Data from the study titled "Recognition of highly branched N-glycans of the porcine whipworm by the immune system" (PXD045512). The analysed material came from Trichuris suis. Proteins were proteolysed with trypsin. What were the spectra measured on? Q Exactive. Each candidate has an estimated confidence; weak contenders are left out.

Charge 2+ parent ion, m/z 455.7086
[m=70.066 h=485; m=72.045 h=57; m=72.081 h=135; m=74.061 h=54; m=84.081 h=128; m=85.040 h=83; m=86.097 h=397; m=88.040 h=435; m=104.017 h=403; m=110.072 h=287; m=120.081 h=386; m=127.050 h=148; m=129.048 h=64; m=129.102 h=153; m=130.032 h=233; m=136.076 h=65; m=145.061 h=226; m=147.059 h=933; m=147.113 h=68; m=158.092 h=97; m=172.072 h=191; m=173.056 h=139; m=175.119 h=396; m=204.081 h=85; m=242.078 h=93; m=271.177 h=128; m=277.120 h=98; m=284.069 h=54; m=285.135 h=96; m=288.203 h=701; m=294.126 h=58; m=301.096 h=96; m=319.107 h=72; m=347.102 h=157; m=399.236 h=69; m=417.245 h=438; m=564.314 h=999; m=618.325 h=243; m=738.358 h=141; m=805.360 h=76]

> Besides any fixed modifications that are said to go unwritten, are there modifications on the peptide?
Yes. Reportable: propionamide on C3.

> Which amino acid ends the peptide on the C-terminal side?
Arginine, i.e. R.

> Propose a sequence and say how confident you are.
DGC(pam)FELR - 90%

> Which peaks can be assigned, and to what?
{"175.119": "y1", "288.203": "y2", "417.245": "y3", "564.314": "y4", "738.358": "y5", "173.056": "b2", "347.102": "b3", "158.092": "y1-17", "271.177": "y2-17", "399.236": "y3-18", "88.040": "a1", "145.061": "a2", "319.107": "a3", "277.120": "int(FE)", "86.097": "imm(L/I)", "120.081": "imm(F)"}

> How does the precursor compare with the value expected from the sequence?
m/z (calc) = 455.7080; error = +1.3 ppm.

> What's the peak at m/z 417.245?
Assignment for m/z 417.245: y3, i.e. the last 3 residues (ELR), charge 1+.

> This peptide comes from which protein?
Uncharacterized protein (M514_10152, A0A085N0C9), residues 262 to 268.

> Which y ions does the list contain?
y1, y2, y3, y4 and y5.